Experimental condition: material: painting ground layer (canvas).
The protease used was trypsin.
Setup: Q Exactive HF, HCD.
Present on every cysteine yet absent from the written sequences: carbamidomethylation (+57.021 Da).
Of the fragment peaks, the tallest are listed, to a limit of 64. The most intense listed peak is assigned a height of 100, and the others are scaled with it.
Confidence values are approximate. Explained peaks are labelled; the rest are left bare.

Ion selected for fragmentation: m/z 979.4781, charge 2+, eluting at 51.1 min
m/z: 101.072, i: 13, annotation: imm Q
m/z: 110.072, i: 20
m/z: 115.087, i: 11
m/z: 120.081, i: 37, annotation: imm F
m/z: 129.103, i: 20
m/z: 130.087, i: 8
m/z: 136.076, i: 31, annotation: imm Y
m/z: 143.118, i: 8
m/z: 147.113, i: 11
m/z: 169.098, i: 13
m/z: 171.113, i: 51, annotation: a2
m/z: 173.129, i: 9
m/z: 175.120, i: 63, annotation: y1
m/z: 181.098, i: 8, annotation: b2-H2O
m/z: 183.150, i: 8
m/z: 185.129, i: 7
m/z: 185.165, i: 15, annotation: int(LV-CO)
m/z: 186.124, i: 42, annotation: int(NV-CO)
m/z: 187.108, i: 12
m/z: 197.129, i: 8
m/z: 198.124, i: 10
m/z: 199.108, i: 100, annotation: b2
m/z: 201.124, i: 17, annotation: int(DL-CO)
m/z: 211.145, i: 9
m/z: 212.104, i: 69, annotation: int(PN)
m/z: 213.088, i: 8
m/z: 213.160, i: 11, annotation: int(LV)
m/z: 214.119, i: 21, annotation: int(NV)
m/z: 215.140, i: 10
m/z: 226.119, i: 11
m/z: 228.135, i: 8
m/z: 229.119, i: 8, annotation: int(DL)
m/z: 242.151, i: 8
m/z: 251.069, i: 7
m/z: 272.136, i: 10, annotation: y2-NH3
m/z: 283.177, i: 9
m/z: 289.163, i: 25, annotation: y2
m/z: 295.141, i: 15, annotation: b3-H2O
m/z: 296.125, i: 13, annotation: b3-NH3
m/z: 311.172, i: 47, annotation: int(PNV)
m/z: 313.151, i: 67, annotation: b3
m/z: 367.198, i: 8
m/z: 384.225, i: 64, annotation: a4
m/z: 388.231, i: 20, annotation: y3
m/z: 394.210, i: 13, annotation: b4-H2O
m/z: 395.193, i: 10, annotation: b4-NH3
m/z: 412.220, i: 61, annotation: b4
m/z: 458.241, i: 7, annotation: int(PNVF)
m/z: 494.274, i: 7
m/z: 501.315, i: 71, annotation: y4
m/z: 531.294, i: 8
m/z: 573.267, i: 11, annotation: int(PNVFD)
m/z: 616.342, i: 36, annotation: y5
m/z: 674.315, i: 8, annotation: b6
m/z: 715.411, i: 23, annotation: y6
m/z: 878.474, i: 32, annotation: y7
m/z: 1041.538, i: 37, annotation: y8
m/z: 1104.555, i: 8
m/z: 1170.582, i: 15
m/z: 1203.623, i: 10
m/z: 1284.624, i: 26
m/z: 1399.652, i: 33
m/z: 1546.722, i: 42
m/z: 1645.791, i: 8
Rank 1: TPNVFDNQYYVDLVNR picked at isotope +1 (very likely, 90%)
PTMs: none
Chemical formula: C88H129N23O28
Theoretical neutral mass: 1955.9377 Da
Share of listed intensity explained: 73%
Bond coverage: 12 of 15